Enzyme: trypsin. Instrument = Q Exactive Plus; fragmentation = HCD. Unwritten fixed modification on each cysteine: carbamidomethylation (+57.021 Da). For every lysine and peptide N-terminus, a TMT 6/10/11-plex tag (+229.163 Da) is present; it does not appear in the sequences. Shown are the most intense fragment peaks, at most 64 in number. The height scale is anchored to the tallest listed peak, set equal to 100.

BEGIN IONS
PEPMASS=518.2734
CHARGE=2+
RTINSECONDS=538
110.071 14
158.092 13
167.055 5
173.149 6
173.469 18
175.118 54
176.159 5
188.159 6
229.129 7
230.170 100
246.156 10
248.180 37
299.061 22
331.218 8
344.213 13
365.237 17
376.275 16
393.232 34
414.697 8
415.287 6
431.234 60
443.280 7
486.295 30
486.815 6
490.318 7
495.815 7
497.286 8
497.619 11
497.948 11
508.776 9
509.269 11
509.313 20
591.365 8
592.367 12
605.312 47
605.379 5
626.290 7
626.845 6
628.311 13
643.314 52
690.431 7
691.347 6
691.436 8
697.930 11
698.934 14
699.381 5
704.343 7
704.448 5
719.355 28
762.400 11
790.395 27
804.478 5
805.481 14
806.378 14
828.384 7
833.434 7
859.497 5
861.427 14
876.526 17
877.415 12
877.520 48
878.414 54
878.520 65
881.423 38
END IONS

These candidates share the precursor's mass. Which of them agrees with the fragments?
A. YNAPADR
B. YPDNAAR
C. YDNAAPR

Answer: B
The counts of b and y ions that match are 4 for A, 9 for B and 4 for C.

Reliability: very likely, 95%
Interpreted peaks:
mz,ion
158.092,y1-NH3
175.118,y1
229.129,y2-NH3
230.170,cleaved tag
246.156,y2
365.237,a1
393.232,b1
431.234,y4
509.269,p-H2O(2+)
605.312,b3
626.290,y6-NH3
643.314,y6
719.355,b4
762.400,a5
790.395,b5
833.434,a6
861.427,b6